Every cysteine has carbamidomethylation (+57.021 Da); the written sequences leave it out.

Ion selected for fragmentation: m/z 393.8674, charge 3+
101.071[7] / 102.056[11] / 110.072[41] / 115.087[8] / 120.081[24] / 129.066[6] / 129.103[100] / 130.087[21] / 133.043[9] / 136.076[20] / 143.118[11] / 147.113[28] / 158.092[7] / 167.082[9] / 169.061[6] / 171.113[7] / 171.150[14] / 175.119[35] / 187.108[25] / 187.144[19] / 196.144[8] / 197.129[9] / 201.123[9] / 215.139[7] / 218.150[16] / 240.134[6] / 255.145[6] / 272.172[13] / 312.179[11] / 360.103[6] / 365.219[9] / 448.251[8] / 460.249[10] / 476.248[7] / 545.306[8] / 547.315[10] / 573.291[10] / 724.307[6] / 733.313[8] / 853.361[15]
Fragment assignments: 147.11 (y1), 218.15 (y2), 365.22 (y3), 853.36 (y7), 129.10 (y1-H2O), 130.09 (y1-NH3), 201.12 (y2-NH3), 476.25 (y4-H2O), 171.15 (a2), 360.10 (int(EDD)), 102.06 (immonium E), 120.08 (immonium F)
First choice: VVKEDDEFAK (99%)
PTMs: none
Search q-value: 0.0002
Protein: Eukaryotic translation initiation factor 2 beta subunit (NCU04640, V5IMJ8)
Protein's organism: Neurospora crassa
Order not fixed by the main ion series: V1-K3, E4-E7

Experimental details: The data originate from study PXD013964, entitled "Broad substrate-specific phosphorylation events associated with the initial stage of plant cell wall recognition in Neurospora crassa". Origin (species): Neurospora crassa. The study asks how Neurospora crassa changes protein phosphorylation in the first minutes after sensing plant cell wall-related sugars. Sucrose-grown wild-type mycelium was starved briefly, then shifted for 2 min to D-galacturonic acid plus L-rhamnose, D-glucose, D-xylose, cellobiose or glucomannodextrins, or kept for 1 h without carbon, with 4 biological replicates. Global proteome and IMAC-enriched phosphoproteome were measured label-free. Experimental condition: strain: FGSC 2489; genotype: wild type; medium: Vogel's salts, pre-grown on 2% sucrose; treatment: D-galacturonic acid + L-rhamnose; dose: 1 mM each; time: 2 minute. The proteins had been digested by trypsin. Analysis was carried out on Q Exactive.